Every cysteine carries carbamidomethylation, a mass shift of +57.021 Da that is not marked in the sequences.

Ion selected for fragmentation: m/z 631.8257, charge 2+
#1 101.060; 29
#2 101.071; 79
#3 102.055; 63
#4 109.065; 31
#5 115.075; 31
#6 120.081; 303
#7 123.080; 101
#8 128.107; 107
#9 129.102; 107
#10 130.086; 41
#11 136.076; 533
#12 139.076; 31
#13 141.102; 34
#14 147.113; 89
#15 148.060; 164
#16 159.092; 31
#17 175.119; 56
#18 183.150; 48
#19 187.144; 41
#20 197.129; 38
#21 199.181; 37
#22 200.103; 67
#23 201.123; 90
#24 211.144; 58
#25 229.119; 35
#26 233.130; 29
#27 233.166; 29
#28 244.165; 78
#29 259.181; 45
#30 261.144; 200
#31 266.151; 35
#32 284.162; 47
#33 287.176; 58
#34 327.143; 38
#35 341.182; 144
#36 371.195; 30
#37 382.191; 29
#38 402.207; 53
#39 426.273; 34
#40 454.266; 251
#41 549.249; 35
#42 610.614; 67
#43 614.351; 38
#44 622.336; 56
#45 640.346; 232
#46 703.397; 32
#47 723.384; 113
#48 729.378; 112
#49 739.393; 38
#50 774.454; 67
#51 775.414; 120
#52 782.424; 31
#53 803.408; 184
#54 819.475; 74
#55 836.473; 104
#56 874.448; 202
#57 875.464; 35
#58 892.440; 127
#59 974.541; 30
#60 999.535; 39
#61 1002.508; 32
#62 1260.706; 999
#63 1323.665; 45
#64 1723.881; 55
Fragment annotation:
mz,ion
136.076,immonium Y
454.266,b4
640.346,b5
874.448,b7
261.144,y2
803.408,b6
148.060,y1
341.182,b3
775.414,a6
128.107,a1
101.071,immonium Q
102.055,immonium E
622.336,b5-H2O
284.162,b2
549.249,int WYAQ
266.151,b2-H2O
426.273,a4
1002.508,b8
159.092,immonium W
371.195,y3-H2O
Best match: [Acetyl]-IQGIWYAQLE, good, 85%
Modifications: acetylation on the N-terminus | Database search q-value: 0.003 | Precursor neutral mass: 1261.637 Da | Order taken from the database: I1-Q2

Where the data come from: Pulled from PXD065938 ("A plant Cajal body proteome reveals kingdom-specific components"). The analysed material came from Nicotiana benthamiana. Conditions of this sample: material: leaf nuclear fractions and isolated Cajal bodies; extract: fluorescence-activated sorted nuclei and particles, crosslink reversed; method: label-free, Orbitrap Exploris 480, top20 HCD; pooled peak list. The protein sample was treated with trypsin for digestion. The software merged each recognised isotope cluster into one peak at charge 1.